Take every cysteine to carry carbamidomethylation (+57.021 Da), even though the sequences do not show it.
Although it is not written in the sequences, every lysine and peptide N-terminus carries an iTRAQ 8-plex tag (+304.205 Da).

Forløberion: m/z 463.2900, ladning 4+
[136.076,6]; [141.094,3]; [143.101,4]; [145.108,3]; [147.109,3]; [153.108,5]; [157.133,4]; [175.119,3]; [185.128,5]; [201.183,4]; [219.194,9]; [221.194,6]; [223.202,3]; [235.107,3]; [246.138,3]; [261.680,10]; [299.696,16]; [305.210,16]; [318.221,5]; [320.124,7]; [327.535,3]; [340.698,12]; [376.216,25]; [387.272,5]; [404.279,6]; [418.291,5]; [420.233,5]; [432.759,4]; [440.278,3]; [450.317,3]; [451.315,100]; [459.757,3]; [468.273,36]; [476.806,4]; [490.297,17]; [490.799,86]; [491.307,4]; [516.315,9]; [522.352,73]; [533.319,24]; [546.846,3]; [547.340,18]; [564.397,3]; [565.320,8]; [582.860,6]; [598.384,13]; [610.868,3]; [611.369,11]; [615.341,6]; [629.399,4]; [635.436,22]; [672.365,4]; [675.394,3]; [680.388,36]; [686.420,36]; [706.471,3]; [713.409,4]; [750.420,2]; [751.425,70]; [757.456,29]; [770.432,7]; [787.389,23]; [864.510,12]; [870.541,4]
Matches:
#1 DAGKIAGLEVLR (prob. 99%)
Modifications: only the fixed ones | Molecular formula: C68[13C]14H144N22[15N]2O23 | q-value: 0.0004 | Observed mass: 1849.131 Da
Assignments: 175.12 -> y1; 305.21 -> tag ion; 387.27 -> y3; 420.23 -> b1; 490.80 -> b4^2+; 516.32 -> y4; 547.34 -> b5^2+; 582.86 -> b6^2+; 611.37 -> b7^2+; 629.40 -> y5; 686.42 -> y6; 757.46 -> y7; 870.54 -> y8

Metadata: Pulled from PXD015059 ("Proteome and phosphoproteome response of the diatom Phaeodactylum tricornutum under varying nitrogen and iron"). The sample derives from Phaeodactylum tricornutum. Sample details: material: cells. Enzymatic digestion was performed using trypsin. Tandem mass spectra were obtained on LTQ Orbitrap Velos.